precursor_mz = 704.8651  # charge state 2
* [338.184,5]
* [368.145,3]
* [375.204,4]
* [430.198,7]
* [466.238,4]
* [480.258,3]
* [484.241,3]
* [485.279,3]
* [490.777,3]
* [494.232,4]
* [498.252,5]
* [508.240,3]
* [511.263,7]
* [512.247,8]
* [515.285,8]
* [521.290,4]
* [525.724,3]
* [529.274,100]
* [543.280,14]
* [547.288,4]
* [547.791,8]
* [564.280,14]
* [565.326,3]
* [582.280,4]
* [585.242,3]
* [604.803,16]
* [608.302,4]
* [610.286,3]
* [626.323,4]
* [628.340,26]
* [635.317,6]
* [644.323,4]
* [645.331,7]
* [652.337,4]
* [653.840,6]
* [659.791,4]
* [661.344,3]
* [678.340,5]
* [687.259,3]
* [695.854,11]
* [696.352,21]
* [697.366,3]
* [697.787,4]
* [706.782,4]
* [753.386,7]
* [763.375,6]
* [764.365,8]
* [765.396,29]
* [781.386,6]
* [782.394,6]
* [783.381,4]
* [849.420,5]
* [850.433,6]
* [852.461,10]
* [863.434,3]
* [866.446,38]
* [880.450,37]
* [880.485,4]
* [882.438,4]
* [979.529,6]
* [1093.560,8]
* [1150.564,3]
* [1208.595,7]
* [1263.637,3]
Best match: SLDNITHVPGGGNK
Probability: 99%
Also possible: none
Modified residues: none
Calculated mass: 1407.7106 Da
Precursor mass error: +3.6 ppm
Bond coverage: 9 of 13
Protein's organism: Homo sapiens
Labelled peaks:
m/z 338.184: internal-THV
m/z 375.204: y4
m/z 430.198: b4
m/z 466.238: internal-NITH
m/z 480.258: b9-18^2
m/z 512.247: y6-17
m/z 529.274: y6
m/z 543.280: b5
m/z 547.288: y11^2
m/z 604.803: y12^2
m/z 626.323: b6-18
m/z 628.340: y7
m/z 644.323: b6
m/z 652.337: y13-18^2
m/z 661.344: y13^2
m/z 695.854: precursor-18^2
m/z 696.352: precursor-17^2
m/z 753.386: a7
m/z 763.375: b7-18
m/z 764.365: b7-17
m/z 765.396: y8
m/z 781.386: b7
m/z 849.420: y9-17
m/z 863.434: b8-17
m/z 866.446: y9
m/z 880.450: b8
m/z 979.529: y10
m/z 1093.560: y11
m/z 1208.595: y12

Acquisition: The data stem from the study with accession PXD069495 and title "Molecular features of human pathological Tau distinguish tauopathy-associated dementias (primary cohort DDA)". Source species: Homo sapiens. Recorded for this sample: material: cerebral cortex; clinical group: chronic traumatic encephalopathy; extract: sarkosyl-insoluble fraction. Enzyme: trypsin. MS/MS acquired on timsTOF Pro.